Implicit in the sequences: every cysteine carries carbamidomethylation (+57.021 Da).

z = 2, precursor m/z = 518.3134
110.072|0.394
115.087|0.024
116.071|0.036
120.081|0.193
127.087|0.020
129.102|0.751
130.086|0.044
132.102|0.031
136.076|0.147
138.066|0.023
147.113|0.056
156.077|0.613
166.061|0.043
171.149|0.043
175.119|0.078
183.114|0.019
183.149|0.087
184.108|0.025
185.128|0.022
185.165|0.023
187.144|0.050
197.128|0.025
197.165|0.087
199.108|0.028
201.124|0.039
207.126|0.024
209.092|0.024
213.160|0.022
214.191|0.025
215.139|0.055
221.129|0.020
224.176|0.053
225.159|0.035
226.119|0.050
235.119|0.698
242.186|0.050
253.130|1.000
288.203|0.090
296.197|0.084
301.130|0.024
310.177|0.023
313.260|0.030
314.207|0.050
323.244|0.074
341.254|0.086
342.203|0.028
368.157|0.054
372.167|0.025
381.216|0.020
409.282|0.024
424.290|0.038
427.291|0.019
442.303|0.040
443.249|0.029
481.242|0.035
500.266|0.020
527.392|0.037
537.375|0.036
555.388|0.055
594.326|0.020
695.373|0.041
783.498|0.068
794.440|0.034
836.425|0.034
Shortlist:
1. KLVTIIDPH - firm
Calculated mass: 1034.6124 Da
Mass error: -0.2 ppm
Share of listed intensity explained: 66%
Order not shown by the fragments: K1-L2
Annotated peaks: 156.077 (y(1) +H) | 253.130 (y(2) +P) | 368.157 (y(3) +D) | 481.242 (y(4) +I) | 594.326 (y(5) +I) | 695.373 (y(6) +T) | 794.440 (y(7) +V) | 242.186 (b(2) +KL) | 341.254 (b(3) +V) | 442.303 (b(4) +T) | 555.388 (b(5) +I) | 783.498 (b(7) +ID) | 138.066 (y(1)-H2O) | 235.119 (y(2)-H2O) | 224.176 (b(2)-H2O) | 225.159 (b(2)-NH3) | 323.244 (b(3)-H2O) | 424.290 (b(4)-H2O) | 537.375 (b(5)-H2O) | 214.191 (a(2)) | 313.260 (a(3)) | 527.392 (a(5)) | 183.114 (int. VT-H2O) | 185.165 (int. LV-CO) | 187.144 (int. TI-CO) | 197.128 (int. TI-H2O) | 201.124 (int. VT) | 213.160 (int. LV) | 215.139 (int. TI) | 296.197 (int. LVT-H2O) | 314.207 (int. LVT) | 342.203 (int. IID) | 427.291 (int. LVTI) | 443.249 (int. TIID) | 110.072 (H immonium)

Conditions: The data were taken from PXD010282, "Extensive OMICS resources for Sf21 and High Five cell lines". Organisms in this study: Spodoptera frugiperda and Trichoplusia ni. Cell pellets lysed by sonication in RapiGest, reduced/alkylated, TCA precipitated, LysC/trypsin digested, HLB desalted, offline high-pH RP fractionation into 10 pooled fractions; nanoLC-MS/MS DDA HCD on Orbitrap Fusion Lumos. Sample conditions: strain: Sf21; material: cells; extract: tryptic peptides, high pH reversed-phase prefractionated; method: MaxQuant Andromeda peak list, HCD FTMS. Peptides were produced with trypsin as the protease. These are deconvoluted peaks, so an ion of higher charge, the precursor included, can appear at its 1+ m/z.